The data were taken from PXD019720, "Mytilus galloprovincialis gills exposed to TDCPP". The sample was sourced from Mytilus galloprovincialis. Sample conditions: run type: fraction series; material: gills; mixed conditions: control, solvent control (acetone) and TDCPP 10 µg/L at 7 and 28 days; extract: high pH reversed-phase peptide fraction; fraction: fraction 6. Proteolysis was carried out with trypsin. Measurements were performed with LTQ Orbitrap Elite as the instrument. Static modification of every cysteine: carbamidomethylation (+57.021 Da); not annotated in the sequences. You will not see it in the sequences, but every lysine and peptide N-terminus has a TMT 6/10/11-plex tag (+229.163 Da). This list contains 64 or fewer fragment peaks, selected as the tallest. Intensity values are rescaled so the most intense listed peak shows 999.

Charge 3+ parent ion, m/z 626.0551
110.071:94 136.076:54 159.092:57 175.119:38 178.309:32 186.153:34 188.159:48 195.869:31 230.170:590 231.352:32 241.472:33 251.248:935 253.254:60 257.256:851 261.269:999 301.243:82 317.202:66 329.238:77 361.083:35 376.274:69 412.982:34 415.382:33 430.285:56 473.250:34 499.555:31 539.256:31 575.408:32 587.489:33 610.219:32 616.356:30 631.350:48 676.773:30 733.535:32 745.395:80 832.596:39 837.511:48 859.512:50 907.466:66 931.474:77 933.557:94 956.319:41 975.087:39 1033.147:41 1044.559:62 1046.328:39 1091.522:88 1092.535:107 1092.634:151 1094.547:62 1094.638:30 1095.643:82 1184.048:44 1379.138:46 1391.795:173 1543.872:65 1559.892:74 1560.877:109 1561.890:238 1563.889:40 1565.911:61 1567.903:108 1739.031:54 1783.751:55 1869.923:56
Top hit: VTGEEWLVKK, good, 90%
Mods: only the fixed ones; Chemical formula: C79[13C]12H149N16[15N]3O22; Error: -0.2 ppm; Intensity explained: 18%; Bond coverage: 8 of 9; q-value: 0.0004; Observed mass: 1875.143 Da
Peak labels:
159.09,imm W
230.17,tag ion
301.24,a1
329.24,b1
376.27,y1
430.29,b2
616.36,b4
733.54,y2
745.40,b5
832.60,y3
931.47,b6
1044.56,b7